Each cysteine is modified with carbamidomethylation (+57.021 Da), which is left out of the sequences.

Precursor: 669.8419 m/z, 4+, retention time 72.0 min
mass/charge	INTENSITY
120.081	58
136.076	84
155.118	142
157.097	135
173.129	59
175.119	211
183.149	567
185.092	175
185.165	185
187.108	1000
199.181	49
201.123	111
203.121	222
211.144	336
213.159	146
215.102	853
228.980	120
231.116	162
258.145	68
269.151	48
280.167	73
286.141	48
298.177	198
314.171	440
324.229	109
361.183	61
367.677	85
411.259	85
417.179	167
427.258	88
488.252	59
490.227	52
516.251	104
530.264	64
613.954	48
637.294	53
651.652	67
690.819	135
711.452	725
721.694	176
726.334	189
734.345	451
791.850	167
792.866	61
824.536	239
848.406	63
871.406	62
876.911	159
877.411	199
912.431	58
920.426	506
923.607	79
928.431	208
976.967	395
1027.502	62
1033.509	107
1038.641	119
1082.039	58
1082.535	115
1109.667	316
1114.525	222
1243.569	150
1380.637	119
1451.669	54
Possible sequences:
  DVVLSPILSGIMAHESVGHPFEADR	99%
Elemental formula: C118H186N32O37S | Calculated mass: 2675.3377 Da | Error: +0.3 ppm | Matched intensity: 76% | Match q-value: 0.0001 | Order taken from the database: D1-V2, A23-D24
Peak annotations:
120.081	imm. F
157.097	int VG
173.129	int LS-CO
175.119	y(1)
183.149	int PI-CO
185.092	int SP
185.165	int VL-CO
187.108	a(2)
201.123	int LS
211.144	int PI
213.159	int VL
215.102	b(2)
258.145	int LSG
280.167	int LSP-H2O
298.177	int LSP
314.171	b(3)
324.229	int PIL
361.183	y(3)
367.677	y(6)++
411.259	int LSPI
427.258	b(4)
490.227	y(4)
613.954	y(17)+++
637.294	y(5)
651.652	y(18)+++
690.819	y(12)++
721.694	y(20)+++
726.334	y(13)++
734.345	y(6)
791.850	y(14)++
848.406	y(15)++
871.406	y(7)
876.911	y(16)++
877.411	y(16)++ isotope
920.426	y(17)++
928.431	y(8)
976.967	y(18)++
1027.502	y(9)
1033.509	y(19)++
1082.039	y(20)++
1082.535	y(20)++ isotope
1114.525	y(10)
1243.569	y(11)
1380.637	y(12)
1451.669	y(13)

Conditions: Experimental condition: organism: Metallosphaera javensis; material: whole cells; treatment: none (host monoculture). Digestion was done with trypsin. Fragmentation by HCD; spectra measured on Orbitrap Exploris 480.